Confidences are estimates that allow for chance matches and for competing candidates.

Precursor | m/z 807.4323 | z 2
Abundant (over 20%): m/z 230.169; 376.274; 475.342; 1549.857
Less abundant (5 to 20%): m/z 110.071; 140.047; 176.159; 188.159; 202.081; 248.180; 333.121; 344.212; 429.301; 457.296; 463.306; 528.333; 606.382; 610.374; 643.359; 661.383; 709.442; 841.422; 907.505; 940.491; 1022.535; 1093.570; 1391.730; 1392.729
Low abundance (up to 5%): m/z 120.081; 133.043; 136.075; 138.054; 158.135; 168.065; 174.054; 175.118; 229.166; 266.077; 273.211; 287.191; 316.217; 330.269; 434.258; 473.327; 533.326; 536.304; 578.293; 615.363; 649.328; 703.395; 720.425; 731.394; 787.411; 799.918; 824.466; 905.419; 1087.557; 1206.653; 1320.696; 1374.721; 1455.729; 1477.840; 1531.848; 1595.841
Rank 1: (+229.16)-NLADM(+15.99)DVFSK(+229.16), firm
PTMs: a TMT 6/10/11-plex tag on the N-terminus, oxidation on M5 and a TMT 6/10/11-plex tag on K10 | Elemental formula: C65[13C]8H118N14[15N]2O22S | Matched intensity: 47% | Bonds covered: 9 of 9 | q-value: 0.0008 | Protein match: C2 domain-containing protein (NEMVEDRAFT_v1g241105, A7RW53) | Protein positions: 22-31 | Order not fixed by the main ion series: none
Peak assignments:
230.17  whole tag
376.27  y1
643.36  b4
344.21  b1
907.51  y6-CH4SO
709.44  y4
841.42  b6-CH4SO
457.30  b2
463.31  y2
610.37  y3
1093.57  y8-CH4SO
528.33  b3
1022.54  y7-CH4SO
429.30  a2
940.49  b7-CH4SO
615.36  a4
824.47  y5
316.22  a1
1206.65  y9-CH4SO
120.08  imm. F
1087.56  b8-CH4SO
905.42  b6

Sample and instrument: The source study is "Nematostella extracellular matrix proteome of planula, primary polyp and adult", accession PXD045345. Taxon: Nematostella vectensis. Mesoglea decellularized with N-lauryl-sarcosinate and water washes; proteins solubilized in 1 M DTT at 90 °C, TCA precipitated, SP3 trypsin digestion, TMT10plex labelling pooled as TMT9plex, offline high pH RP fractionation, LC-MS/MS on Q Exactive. Experimental condition: material: decellularized mesoglea (extracellular matrix). The proteins underwent trypsin digestion. These spectra were measured on Q Exactive.